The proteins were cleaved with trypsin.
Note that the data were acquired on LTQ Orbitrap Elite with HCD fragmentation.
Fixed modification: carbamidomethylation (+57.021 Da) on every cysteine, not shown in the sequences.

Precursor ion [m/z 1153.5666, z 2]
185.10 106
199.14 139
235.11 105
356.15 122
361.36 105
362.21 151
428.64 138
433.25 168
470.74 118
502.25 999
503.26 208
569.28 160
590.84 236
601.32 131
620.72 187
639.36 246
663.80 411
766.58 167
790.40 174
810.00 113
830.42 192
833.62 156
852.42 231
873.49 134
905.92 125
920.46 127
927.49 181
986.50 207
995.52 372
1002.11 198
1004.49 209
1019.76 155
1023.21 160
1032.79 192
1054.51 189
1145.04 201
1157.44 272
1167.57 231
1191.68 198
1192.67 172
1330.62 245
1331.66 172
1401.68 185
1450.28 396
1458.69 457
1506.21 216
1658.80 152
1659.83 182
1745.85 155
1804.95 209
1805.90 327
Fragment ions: y4+ (502.25) | y5+ +V (601.32) | y7+ +HN (852.42) | y10+ +SEV (1167.57) | y11+ +Y (1330.62) | y12+ +A (1401.68) | y13+ +G (1458.69) | y15+ +SL (1658.80) | y16+ +S (1745.85) | y19++ +YAQ (1054.51) | b2+ +VV (199.14) | b4+ +YA (433.25) | precursor-NH3++ (1145.04) | int(PEE) (356.15)
Possible sequences: {"VVYAQSSLGAYSEVHNVPEEK": "very high"}
Formula: C102H156N26O35 | Monoisotopic mass: 2305.1226 Da | Precursor error: -1.7 ppm | Share of listed intensity explained: 33% | Backbone bonds with an ion: 11 of 20 | Residues whose order the peaks leave open: Y3-A4, S7-L8, S12-V14, H15-N16, P18-K21